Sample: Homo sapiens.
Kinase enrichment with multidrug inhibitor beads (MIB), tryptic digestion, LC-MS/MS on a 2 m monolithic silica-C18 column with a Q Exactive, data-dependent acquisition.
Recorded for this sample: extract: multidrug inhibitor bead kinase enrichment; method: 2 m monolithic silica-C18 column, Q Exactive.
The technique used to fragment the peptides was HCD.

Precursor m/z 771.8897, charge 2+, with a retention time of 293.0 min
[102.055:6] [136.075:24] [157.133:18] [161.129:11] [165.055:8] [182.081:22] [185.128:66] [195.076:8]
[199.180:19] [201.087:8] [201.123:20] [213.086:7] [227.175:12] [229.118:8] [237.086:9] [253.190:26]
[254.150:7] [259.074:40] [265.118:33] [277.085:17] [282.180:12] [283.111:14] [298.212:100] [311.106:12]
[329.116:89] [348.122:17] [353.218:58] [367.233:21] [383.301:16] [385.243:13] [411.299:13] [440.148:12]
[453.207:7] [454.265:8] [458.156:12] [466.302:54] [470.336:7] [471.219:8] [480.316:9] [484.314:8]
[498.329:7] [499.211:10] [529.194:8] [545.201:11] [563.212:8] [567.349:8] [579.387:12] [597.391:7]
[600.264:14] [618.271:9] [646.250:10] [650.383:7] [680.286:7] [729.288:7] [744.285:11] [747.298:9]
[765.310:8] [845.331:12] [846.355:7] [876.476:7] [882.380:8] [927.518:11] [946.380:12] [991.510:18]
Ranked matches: {"LALLSVTTGGTAEM[+15.9949]Y": "very high"}
Precursor mass error: +0.1 ppm
Species: Homo sapiens
Residues whose order the peaks leave open: L1-A2, G9-T11
Identified fragments:
- imm(E), 102.06
- imm(Y), 136.08
- a2, 157.13
- y1, 182.08
- b2, 185.13
- LL-CO internal, 199.18
- AE internal, 201.09
- LS internal, 201.12
- LL internal, 227.18
- EM[+15.9949]-H2O internal, 259.07
- y2-CH4SO, 265.12
- EM[+15.9949] internal, 277.09
- b3, 298.21
- y2-H2O, 311.11
- y2, 329.12
- AEM[+15.9949] internal, 348.12
- a4, 383.30
- ALLS internal, 385.24
- b4, 411.30
- y3-H2O, 440.15
- y3, 458.16
- a5, 470.34
- b5-H2O, 480.32
- b5, 498.33
- y4, 529.19
- b6-H2O, 579.39
- b6, 597.39
- y7-CH4SO, 680.29
- y7, 744.29
- y8, 845.33
- y9-CH4SO, 882.38
- y9, 946.38